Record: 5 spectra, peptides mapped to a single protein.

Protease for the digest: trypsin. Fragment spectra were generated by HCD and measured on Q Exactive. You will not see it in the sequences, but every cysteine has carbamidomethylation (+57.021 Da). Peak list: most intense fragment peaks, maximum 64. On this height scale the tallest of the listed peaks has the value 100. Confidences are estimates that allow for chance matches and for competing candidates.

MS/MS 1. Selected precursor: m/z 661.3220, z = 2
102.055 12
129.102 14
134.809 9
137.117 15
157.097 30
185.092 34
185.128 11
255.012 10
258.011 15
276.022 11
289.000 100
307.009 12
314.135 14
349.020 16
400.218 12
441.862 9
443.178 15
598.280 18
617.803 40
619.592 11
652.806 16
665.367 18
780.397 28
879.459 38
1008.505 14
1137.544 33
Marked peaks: 185.128 y1+ +R(+10); 400.218 y3+ +SQ; 665.367 y5+ +K(+8)E; 780.397 y6+ +D; 879.459 y7+ +V; 1008.505 y8+ +E; 1137.544 y9+ +E; 617.803 y10++ +P; 185.092 b2+ +SP; 314.135 b3+ +E; 443.178 b4+ +E; 157.097 a2+; 652.806 precursor-NH3++; 102.055 Imm-E
Proposed sequence: SPEEVDK(+8)ESQR(+10) (confidence 99%)

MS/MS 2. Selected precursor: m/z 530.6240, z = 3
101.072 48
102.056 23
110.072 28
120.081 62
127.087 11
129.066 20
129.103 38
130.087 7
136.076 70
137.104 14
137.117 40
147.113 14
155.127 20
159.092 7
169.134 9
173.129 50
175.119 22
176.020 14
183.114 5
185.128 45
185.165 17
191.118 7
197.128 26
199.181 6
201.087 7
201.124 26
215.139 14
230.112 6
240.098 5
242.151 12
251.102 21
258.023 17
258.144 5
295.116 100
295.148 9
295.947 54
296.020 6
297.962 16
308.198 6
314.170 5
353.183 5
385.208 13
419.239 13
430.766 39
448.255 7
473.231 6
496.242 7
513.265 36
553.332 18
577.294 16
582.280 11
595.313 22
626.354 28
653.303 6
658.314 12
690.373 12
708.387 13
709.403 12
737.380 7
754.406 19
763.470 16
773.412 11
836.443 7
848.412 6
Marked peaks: 185.128 y1+ +R(+10); 314.170 y2+ +E; 385.208 y3+ +A; 513.265 y4+ +Q; 626.354 y5+ +L; 754.406 y6+ +Q; 353.183 b3+ +EGR(+10); 595.313 b5+ +LE; 708.387 b6+ +L; 836.443 b7+ +Q; 496.242 y4-NH3+; 737.380 y6-NH3+; 448.255 b4-H2O+; 577.294 b5-H2O+; 690.373 b6-H2O+; 102.056 a1+; 101.072 Imm-Q
Proposed sequence: EGR(+10)LELQQLQAER(+10) (confidence 99%)

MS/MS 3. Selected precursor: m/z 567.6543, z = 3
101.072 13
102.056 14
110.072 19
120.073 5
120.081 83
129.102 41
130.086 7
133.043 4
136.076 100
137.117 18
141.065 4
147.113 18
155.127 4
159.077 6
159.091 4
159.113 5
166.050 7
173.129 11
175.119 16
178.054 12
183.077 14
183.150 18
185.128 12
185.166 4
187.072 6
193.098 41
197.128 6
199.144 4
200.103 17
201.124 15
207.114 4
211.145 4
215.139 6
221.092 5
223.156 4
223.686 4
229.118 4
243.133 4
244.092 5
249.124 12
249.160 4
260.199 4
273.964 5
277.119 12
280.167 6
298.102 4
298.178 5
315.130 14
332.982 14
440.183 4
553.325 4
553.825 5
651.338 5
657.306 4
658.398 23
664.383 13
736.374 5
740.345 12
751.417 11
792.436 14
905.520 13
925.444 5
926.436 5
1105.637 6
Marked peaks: 155.127 y1+ +K(+8); 664.383 y6+; 792.436 y7+ +Q; 905.520 y8+ +L; 1105.637 y10+ +SL; 553.325 y10++; 658.398 y12++ +PL; 751.417 y14++ +DA; 200.103 b2+ +AQ; 315.130 b3+ +D; 137.117 y1-H2O+; 183.077 b2-NH3+; 298.102 b3-NH3+; 101.072 Imm-Q; 553.825 y10++ isotope
Proposed sequence: AQDAPLSLLQTQGGR(+10)K(+8) (confidence 99%)

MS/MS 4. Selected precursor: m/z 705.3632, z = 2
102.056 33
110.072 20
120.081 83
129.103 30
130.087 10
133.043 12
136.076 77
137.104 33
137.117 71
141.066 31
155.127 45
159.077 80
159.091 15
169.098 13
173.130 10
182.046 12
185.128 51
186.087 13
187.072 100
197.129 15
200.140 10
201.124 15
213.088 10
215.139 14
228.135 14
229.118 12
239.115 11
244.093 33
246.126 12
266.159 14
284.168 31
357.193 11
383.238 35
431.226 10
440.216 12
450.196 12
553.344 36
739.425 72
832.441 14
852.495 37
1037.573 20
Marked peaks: 155.127 y1+ +K(+8); 284.168 y2+ +E; 383.238 y3+ +V; 553.344 y5+ +GL; 739.425 y6+ +W; 852.495 y7+ +I; 1037.573 y9+ +GQ; 187.072 b2+ +GE; 244.093 b3+ +G; 137.117 y1-H2O+; 266.159 y2-H2O+; 159.077 a2+; 186.087 internal GQ; 201.124 internal VE-CO; 229.118 internal VE; 357.193 internal IWG; 102.056 Imm-E; 159.091 Imm-W
Proposed sequence: GEGEGQIWGLVEK(+8) (confidence 99%)

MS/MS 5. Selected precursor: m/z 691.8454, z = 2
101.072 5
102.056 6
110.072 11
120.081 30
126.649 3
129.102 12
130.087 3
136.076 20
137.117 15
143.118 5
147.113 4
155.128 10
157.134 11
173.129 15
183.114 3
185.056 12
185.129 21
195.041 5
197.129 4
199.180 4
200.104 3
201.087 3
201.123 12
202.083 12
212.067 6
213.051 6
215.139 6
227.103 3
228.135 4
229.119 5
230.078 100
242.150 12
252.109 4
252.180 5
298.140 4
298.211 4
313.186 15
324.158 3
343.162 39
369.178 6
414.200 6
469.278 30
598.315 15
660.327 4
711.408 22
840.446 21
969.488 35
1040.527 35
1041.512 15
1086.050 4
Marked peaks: 185.129 y1+ +R(+10); 242.150 y2+ +G; 313.186 y3+ +A; 469.278 y5+ +GV; 598.315 y6+ +E; 711.408 y7+ +L; 840.446 y8+ +E; 969.488 y9+ +E; 1040.527 y10+ +A; 230.078 b2+ +DN; 343.162 b3+ +L; 414.200 b4+ +A; 212.067 b2-H2O+; 213.051 b2-NH3+; 202.083 a2+; 201.087 internal AE; 228.135 internal NL; 102.056 Imm-E
Proposed sequence: DNLAEELEGVAGR(+10) (confidence 99%)

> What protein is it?
Nestin (NES, P48681, Homo sapiens).